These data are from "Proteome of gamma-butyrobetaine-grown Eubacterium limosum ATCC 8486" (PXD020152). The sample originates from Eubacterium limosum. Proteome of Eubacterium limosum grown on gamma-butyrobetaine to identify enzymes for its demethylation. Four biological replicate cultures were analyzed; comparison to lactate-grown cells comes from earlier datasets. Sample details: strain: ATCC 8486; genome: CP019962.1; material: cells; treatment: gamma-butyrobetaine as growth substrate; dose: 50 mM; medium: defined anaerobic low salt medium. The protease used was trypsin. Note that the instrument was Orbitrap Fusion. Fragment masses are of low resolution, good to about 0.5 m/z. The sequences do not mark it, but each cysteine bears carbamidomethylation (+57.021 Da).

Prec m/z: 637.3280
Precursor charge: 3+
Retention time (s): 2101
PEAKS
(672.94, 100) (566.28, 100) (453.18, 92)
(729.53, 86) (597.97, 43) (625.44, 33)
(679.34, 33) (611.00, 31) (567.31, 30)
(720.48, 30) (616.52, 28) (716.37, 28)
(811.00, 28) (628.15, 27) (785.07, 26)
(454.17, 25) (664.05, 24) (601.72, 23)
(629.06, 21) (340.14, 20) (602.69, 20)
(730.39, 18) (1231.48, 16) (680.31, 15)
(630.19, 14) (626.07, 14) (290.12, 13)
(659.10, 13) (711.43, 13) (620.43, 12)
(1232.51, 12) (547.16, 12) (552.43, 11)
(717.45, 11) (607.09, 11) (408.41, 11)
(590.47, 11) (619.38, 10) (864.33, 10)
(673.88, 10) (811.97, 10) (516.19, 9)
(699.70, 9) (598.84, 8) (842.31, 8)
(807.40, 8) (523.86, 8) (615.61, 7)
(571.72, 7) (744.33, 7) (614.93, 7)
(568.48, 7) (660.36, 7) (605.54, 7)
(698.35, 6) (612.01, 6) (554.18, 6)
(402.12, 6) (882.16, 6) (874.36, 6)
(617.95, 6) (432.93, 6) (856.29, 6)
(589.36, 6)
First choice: EVIFNLSNEGQILYDR
Confidence in the match: near certain, 99%
Other candidates: none close
Modified residues: none; Monoisotopic mass: 1908.9581 Da; Error: +2.1 ppm; From protein: Transcriptional regulator (B2M23_00330, A0AAC9QQX3); Position in protein: 128-143; Organism: Eubacterium limosum; Precursor neutral mass: 1908.962 Da; Residues whose order the peaks leave open: E1-I3, N5-L6, N8-E9, D15-R16
Ion assignments: y2 (290.12), y3 (453.18), y4 (566.28), y5 (679.34), y5(2+) (340.14), y6 (807.40), y7 (864.33), y7(2+) (432.93), y9(2+) (554.18), y10(2+) (597.97), y12(2+) (711.43), y13(2+) (785.07), b6 (716.37), b9(2+) (523.86), b10(2+) (552.43), b11 (1231.48), b11(2+) (616.52), b12(2+) (672.94), b13(2+) (729.53), b14(2+) (811.00), y15-H2O(2+) (882.16), b6-H2O (698.35), b12-H2O(2+) (664.05), b13-H2O(2+) (720.48), y3 M+1 (454.17), y4 M+1 (567.31), y5 M+1 (680.31), b6 M+1 (717.45), b11 M+1 (1232.51)